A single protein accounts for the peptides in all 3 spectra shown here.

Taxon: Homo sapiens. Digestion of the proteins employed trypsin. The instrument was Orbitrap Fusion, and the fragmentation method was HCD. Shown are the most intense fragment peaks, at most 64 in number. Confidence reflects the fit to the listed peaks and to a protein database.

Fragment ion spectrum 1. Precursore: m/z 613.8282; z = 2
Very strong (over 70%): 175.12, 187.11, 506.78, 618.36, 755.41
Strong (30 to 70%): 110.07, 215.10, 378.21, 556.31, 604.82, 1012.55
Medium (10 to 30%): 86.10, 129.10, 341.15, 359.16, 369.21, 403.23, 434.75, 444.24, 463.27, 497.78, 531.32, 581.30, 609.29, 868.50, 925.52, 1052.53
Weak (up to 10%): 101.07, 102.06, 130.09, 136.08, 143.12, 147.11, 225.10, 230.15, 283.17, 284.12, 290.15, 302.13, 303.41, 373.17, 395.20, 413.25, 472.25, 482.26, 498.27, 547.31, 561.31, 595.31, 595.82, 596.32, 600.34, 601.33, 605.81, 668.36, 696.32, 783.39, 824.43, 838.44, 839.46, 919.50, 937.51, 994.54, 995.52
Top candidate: DVSGLHSKLDR, very strong, 99%
Peak labels: 86.10 = Imm-L/I; 110.07 = Imm-H; 175.12 = y1+; 187.11 = a2+; 215.10 = b2+; 225.10 = internal HS; 284.12 = b3-H2O+; 290.15 = y2+; 302.13 = b3+; 341.15 = b4-H2O+; 359.16 = b4+; 369.21 = y6-H2O++; 378.21 = y6++; 395.20 = internal SGLH; 403.23 = y3+; 434.75 = y7++; 444.24 = a5+; 463.27 = y8++; 472.25 = b5+; 497.78 = y9-H2O++; 498.27 = y9-NH3++; 506.78 = y9++; 531.32 = y4+; 547.31 = y10-H2O++; 556.31 = y10++; 581.30 = a6+; 600.34 = y5-H2O+; 601.33 = y5-NH3+; 604.82 = precursor-H2O++; 609.29 = b6+; 618.36 = y5+; 696.32 = b7+; 755.41 = y6+; 824.43 = b8+; 868.50 = y7+; 919.50 = b9-H2O+; 925.52 = y8+; 937.51 = b9+; 994.54 = y9-H2O+; 995.52 = y9-NH3+; 1012.55 = y9+; 1052.53 = b10+

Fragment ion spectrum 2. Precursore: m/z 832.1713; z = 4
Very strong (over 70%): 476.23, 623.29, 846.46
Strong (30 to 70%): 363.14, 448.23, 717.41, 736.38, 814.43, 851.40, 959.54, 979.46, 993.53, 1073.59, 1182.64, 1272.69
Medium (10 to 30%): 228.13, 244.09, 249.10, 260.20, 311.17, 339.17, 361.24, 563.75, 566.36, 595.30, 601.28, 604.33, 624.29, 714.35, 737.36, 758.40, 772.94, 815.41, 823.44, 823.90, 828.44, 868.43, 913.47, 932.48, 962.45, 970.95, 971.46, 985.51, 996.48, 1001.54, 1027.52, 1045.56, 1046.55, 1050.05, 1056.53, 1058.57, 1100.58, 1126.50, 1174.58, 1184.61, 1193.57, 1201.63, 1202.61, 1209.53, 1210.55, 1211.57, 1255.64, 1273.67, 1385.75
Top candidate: [-17.0265]-QHNIFLDQM[+15.9949]TIDEDKLIAQNLELNETIK, very strong, 99%
Peak labels: 228.13 = internal NI; 244.09 = internal DQ; 249.10 = b2+; 260.20 = y2+; 361.24 = y3+; 363.14 = b3+; 448.23 = a4+; 476.23 = b4+; 563.75 = b9++; 595.30 = a5+; 604.33 = y5+; 623.29 = b5+; 717.41 = y6+; 736.38 = b6+; 828.44 = y7-H2O+; 846.46 = y7+; 851.40 = b7+; 959.54 = y8+; 962.45 = b8-NH3+; 970.95 = b16++; 971.46 = b16++ isotope; 979.46 = b8+; 993.53 = y17++; 1050.05 = y18++; 1073.59 = y9+; 1100.58 = y19++; 1126.50 = b9+; 1184.61 = y10-NH3+; 1201.63 = y10+; 1209.53 = b10-H2O+; 1255.64 = y11-NH3+; 1272.69 = y11+; 1385.75 = y12+

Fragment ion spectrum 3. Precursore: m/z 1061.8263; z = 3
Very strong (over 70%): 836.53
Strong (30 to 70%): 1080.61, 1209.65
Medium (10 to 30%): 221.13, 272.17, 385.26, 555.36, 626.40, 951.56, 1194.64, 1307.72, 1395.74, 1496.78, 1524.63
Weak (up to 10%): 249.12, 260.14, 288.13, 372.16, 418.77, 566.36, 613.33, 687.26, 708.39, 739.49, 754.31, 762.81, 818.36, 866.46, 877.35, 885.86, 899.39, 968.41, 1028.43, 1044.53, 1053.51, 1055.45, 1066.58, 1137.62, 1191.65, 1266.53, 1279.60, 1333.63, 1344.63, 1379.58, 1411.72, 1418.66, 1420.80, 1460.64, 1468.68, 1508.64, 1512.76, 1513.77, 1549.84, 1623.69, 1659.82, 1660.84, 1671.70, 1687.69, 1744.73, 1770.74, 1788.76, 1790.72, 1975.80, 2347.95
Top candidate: TFTM[+15.9949]EGERSPNEEYTWEEDPLAGIIPR, very strong, 99%
Peak labels: 221.13 = a2+; 249.12 = b2+; 260.14 = internal TW-CO; 272.17 = y2+; 288.13 = internal TW; 385.26 = y3+; 418.77 = y8++; 555.36 = y5+; 626.40 = y6+; 739.49 = y7+; 754.31 = b13-NH3++; 762.81 = b13++; 836.53 = y8+; 885.86 = b15-H2O++; 951.56 = y9+; 968.41 = b8+; 1055.45 = b9+; 1080.61 = y10+; 1191.65 = y11-H2O+; 1209.65 = y11+; 1266.53 = b11+; 1279.60 = y22++; 1395.74 = y12+; 1460.64 = b13-CH4SO+; 1496.78 = y13+; 1524.63 = b13+; 1623.69 = b14-CH4SO+; 1659.82 = y14+; 1687.69 = b14+; 1770.74 = b15-H2O+; 1788.76 = b15+; 2347.95 = b19+

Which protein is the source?
Kinesin-like protein KIF11 (KIF11, P52732).

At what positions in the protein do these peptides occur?
TFTMEGERSPNEEYTWEEDPLAGIIPR (112-138), DVSGLHSKLDR (509-519), QHNIFLDQMTIDEDKLIAQNLELNETIK (876-903).

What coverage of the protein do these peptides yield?
6% coverage, from 66 of 1056 residues.